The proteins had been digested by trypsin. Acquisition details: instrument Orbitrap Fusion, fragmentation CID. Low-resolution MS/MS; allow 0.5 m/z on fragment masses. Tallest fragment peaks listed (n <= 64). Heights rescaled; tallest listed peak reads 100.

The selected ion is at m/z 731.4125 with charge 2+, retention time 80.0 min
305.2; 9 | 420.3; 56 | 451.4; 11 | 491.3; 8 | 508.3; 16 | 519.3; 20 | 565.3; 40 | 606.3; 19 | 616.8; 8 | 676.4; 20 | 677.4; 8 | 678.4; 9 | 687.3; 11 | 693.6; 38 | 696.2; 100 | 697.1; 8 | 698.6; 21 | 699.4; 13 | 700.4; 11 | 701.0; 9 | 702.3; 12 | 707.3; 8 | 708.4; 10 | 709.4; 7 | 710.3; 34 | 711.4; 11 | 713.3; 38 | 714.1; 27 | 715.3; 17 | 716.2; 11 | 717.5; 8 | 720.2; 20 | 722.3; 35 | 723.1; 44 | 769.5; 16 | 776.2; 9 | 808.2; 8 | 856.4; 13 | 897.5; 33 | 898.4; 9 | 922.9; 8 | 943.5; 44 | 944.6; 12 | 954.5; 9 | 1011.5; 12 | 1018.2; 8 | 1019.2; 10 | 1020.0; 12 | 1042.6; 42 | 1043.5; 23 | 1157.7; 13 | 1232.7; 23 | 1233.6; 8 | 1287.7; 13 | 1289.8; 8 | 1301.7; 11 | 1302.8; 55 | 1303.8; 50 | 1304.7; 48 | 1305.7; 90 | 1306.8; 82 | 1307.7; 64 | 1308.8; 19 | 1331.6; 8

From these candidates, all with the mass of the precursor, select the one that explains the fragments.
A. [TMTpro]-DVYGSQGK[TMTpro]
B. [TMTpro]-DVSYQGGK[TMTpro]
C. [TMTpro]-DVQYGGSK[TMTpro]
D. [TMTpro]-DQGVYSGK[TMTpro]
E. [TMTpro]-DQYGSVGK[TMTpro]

B = [TMTpro]-DVSYQGGK[TMTpro].

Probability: 99%
Peaks accounted for:
m/z 420.3: b1
m/z 451.4: y1
m/z 508.3: y2
m/z 519.3: b2
m/z 565.3: y3
m/z 606.3: b3
m/z 676.4: y4-NH3
m/z 677.4: y4-NH3 M+1
m/z 693.6: y4
m/z 722.3: precursor-H2O^2
m/z 769.5: b4
m/z 856.4: y5
m/z 897.5: b5
m/z 898.4: b5 M+1
m/z 943.5: y6
m/z 944.6: y6 M+1
m/z 954.5: b6
m/z 1011.5: b7
m/z 1042.6: y7
m/z 1043.5: y7 M+1